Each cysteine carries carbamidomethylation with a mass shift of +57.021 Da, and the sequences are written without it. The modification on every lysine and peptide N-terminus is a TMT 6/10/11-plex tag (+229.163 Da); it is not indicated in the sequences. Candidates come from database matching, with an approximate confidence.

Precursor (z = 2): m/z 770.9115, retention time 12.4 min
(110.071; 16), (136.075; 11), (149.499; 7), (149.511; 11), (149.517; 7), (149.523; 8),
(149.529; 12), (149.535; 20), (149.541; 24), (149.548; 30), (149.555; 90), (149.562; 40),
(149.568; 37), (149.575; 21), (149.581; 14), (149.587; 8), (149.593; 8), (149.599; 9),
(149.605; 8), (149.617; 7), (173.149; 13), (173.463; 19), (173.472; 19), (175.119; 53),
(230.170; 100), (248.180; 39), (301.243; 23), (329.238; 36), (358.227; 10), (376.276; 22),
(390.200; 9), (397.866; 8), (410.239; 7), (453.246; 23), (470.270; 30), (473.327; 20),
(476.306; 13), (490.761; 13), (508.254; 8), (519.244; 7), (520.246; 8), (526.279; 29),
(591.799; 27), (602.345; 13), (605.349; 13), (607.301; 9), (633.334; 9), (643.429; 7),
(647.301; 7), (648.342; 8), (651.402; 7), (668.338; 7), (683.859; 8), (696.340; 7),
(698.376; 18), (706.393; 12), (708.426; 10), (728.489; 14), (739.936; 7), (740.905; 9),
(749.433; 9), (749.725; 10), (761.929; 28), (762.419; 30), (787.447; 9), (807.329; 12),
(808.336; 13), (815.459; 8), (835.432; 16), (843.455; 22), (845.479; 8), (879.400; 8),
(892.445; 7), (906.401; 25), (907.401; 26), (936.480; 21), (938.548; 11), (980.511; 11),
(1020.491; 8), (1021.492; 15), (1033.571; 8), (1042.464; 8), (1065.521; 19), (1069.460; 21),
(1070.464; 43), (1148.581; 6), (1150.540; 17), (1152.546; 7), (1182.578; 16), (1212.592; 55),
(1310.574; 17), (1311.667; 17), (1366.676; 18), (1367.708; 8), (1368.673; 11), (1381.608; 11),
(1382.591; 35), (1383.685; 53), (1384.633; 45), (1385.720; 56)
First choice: VFETHHAMIAR, 99%
Modifications: only the fixed ones; Chemical formula: C66[13C]4H110N19[15N]O17S; Calculated mass: 1539.8183 Da; Precursor mass error: -6.4 ppm; Share of listed intensity explained: 28%; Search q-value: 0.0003; Protein match: Isoleucine--tRNA ligase, cytoplasmic (CTHT_0007350, G0RYN8); Position in protein: 1023-1033; Species: Chaetomium thermophilum; Precursor neutral mass: 1539.808 Da
Ions assigned: 110.071 is immonium H | 175.119 is y1 | 230.170 is cleaved tag | 301.243 is a1 | 329.238 is b1 | 476.306 is b2 | 490.761 is b6++ | 526.279 is b7++ | 591.799 is b8++ | 605.349 is b3 | 648.342 is b9++ | 683.859 is b10++ | 698.376 is y6 | 706.393 is b4 | 815.459 is a5 | 835.432 is y7 | 843.455 is b5 | 936.480 is y8 | 980.511 is b6 | 1065.521 is y9 | 1212.592 is y10
Probable co-eluting peptide: CEQCVYPPTR [z=2] - 470.270 is y4 | 519.244 is b2 | 633.334 is y5 | 647.301 is b3 | 807.329 is b4 | 906.401 is b5 | 1020.491 is y8 | 1069.460 is b6

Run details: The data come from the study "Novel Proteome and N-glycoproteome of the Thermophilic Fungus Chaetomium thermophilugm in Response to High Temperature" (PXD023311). Material from Thermochaetoides thermophila was analysed. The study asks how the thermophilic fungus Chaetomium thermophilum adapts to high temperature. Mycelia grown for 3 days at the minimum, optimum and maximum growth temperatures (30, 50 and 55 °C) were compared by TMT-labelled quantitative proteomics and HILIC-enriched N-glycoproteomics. Proteins were cut into peptides with trypsin. Recorded with HCD fragmentation (instrument: Q Exactive Plus).